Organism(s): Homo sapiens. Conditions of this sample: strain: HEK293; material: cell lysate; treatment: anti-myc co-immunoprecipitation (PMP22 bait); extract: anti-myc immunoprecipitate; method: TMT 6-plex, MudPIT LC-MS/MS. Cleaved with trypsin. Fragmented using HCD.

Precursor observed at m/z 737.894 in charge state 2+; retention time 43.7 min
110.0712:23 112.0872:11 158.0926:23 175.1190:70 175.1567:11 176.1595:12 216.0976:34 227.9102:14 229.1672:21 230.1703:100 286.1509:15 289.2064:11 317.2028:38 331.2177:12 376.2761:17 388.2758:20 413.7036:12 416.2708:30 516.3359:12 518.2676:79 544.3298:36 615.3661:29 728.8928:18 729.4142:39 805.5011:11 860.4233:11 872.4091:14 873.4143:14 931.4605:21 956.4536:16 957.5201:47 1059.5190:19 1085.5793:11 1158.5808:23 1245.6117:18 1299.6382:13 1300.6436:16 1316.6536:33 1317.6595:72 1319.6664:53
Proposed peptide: (+229.16)-SVQANLDQSQR
Confidence: 99%
Modified residues: a TMT 6/10/11-plex tag on the N-terminus
Calculated mass: 1473.7739 Da
Share of listed intensity explained: 65%
Cleavages seen: 8 of 10
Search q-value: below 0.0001
Protein match: Inverted formin-2 (INF2, Q27J81)
Position in protein: 359-369
Annotated peaks: y1 at 175.1190; y4 at 518.2676; y7 at 860.4233; y8 at 931.4605; y9 at 1059.5190; y10 at 1158.5808; b1 at 317.2028; b2 at 416.2708; b3 at 544.3298; b4 at 615.3661; b5 at 729.4142; b7 at 957.5201; b8 at 1085.5793; y1-17 at 158.0926; y2-17 at 286.1509; a1 at 289.2064; a2 at 388.2758; a3 at 516.3359; precursor-18^2+ at 728.8928; QS internal at 216.0976; R-17 immonium at 112.0872; whole tag at 230.1703